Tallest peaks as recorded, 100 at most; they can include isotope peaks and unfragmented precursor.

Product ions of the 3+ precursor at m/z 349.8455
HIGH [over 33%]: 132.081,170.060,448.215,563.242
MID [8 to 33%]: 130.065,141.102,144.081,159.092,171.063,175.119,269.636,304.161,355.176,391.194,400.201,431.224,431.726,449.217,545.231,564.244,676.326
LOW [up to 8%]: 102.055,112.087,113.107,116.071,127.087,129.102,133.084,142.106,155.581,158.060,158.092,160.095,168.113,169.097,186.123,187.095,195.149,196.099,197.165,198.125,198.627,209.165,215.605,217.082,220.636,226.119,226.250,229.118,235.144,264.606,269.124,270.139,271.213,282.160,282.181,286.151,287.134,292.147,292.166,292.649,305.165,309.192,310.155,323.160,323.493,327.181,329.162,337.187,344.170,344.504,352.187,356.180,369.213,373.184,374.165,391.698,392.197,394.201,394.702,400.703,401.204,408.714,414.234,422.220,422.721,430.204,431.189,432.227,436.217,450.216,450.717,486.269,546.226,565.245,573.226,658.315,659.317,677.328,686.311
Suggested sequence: WK[Carbamidomethyl]IDGSER
Est. probability: 80%
Runners-up: [Carbamidomethyl]-WKIDGSER - 10%
Peak identities (first sequence): 563.242 y5+; 448.215 y4+; 159.092 immonium W; 431.224 y7++; 175.119 y1+; 391.194 y3+; 676.326 y6+; 304.161 y2+; 564.244 y5+ isotope; 431.726 y7++ isotope; 449.217 y4+ isotope; 355.176 b2-NH3+; 545.231 y5-H2O+; 292.147 b4-NH3++; 677.328 y6+ isotope; 658.315 y6-H2O+; 422.220 y7-H2O++; 286.151 y2-H2O+; 160.095 immonium W isotope; 196.099 y3++; 414.234 internal K[Carbamidomethyl]ID; 565.245 y5+ 2nd isotope; 158.092 y1-NH3+; 422.721 y7-H2O++ isotope; 292.649 b4-NH3++ isotope; 392.197 y3+ isotope; 432.227 y7++ 2nd isotope; 344.170 p-NH3+++; 102.055 immonium E; 430.204 y4-H2O+; 356.180 b2-NH3+ isotope; 344.504 p-NH3+++ isotope; 659.317 y6-H2O+ isotope; 287.134 y2-NH3+; 373.184 y3-H2O+; 112.087 immonium R-NH3; 187.095 y3-H2O++; 374.165 y3-NH3+; 431.189 y4-NH3+; 215.605 y4-H2O++; 229.118 internal ID; 217.082 internal SE; 305.165 y2+ isotope

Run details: Sample: Homo sapiens. The study maps the distribution of big tau, a longer tau isoform containing exon 4a-long of MAPT, across human central and peripheral nervous tissues by mass spectrometry. These runs analyse tryptic digests of human spinal cord, sciatic nerve and brain tissue to confirm the big tau sequence. Proteins were digested with trypsin. Data were collected with HCD fragmentation on Orbitrap Exploris 480.